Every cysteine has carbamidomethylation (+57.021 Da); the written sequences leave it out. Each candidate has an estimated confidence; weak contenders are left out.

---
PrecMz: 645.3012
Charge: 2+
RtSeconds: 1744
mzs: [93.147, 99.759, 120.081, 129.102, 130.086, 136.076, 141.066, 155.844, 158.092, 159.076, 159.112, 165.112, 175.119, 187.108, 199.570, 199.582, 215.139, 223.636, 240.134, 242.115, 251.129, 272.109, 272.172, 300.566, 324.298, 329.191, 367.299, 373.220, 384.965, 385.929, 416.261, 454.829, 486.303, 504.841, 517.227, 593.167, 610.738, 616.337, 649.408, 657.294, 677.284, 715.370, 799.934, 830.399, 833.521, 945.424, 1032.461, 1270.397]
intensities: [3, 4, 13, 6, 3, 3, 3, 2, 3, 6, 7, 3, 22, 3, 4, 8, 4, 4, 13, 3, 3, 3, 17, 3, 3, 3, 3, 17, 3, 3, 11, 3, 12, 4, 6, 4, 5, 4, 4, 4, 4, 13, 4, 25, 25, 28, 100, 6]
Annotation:
175.119 → y1 +R
272.172 → y2 +P
373.220 → y3 +T
486.303 → y4 +I
715.370 → y6 +ND
830.399 → y7 +D
945.424 → y8 +D
1032.461 → y9 +S
159.076 → b2 +AS
158.092 → y1-17
141.066 → b2-18
240.134 → b3-18
159.112 → internal SV-28
187.108 → internal SV
215.139 → internal IT
Possible peptides: {"ASVSDDNDITPR": "almost certain"}
Molecular formula: C51H84N16O23
Precursor mass error: -1.3 ppm
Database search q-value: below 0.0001
Taxon: Schistosoma mansoni

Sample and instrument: The specimen is from Schistosoma mansoni. Recorded for this sample: material: esophageal fragment of adult worm; time: adult, 45 days after mouse infection. The digest was prepared with trypsin. Instrument for these spectra: Q Exactive HF.